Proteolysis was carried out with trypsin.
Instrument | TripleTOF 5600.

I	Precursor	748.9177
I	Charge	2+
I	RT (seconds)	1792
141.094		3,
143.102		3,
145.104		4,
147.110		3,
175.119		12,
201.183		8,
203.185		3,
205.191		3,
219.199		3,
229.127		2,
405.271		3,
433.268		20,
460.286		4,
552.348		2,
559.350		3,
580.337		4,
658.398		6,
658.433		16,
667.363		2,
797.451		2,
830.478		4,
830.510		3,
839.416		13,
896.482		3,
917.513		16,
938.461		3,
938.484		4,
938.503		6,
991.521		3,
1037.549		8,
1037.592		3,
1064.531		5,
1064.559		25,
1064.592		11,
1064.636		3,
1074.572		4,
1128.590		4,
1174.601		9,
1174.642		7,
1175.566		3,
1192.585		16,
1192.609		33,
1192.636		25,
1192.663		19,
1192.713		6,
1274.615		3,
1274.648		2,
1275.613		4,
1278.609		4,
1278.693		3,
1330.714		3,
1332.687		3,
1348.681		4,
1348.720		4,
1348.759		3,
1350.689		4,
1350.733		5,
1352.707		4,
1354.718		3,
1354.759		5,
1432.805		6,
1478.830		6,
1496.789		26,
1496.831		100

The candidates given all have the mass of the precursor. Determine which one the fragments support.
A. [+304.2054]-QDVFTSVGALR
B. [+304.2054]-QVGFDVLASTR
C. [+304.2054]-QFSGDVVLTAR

C - [+304.2054]-QFSGDVVLTAR. Matches (b and y ions) = 3 for A, 3 for B and 13 for C.

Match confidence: 0.99
Peak assignments: 175.119 is y1 | 460.286 is y4 | 559.350 is y5 | 658.433 is y6 | 830.478 is y8 | 917.513 is y9 | 1064.559 is y10 | 433.268 is b1 | 580.337 is b2 | 667.363 is b3 | 839.416 is b5 | 938.484 is b6 | 1037.549 is b7 | 229.127 is y2-NH3 | 405.271 is a1 | 552.348 is a2 | 1496.831 is prec